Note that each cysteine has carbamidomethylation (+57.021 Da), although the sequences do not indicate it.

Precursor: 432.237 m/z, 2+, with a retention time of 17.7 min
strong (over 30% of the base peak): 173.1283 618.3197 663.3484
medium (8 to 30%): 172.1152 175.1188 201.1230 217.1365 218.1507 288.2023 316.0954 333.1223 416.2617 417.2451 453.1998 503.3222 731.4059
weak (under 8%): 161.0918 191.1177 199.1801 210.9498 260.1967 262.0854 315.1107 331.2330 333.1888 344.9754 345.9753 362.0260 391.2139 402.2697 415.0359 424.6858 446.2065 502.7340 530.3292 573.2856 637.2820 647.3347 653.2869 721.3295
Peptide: SLCTAIAK
Reliability: confident
Mods: only the fixed ones | Matched intensity: 51% | Backbone bonds with an ion: 5 of 7 | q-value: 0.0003 | Neutral mass: 862.459 Da
Assigned peaks:
- a2, 173.1283
- b2, 201.1230
- y2, 218.1507
- CT internal, 262.0854
- CTA-H2O internal, 315.1107
- y3, 331.2330
- CTA internal, 333.1223
- y4, 402.2697
- LCTA internal, 446.2065
- y5, 503.3222
- y6, 663.3484

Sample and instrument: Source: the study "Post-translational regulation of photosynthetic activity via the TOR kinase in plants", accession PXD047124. Sample source (organism): Nicotiana benthamiana. The sample: material: leaf; treatment: biotin labelling; time: 2 h; extract: streptavidin enrichment of biotinylated proteins. Peptides were generated by digestion with trypsin. Instrument = Q Exactive; fragmentation = HCD.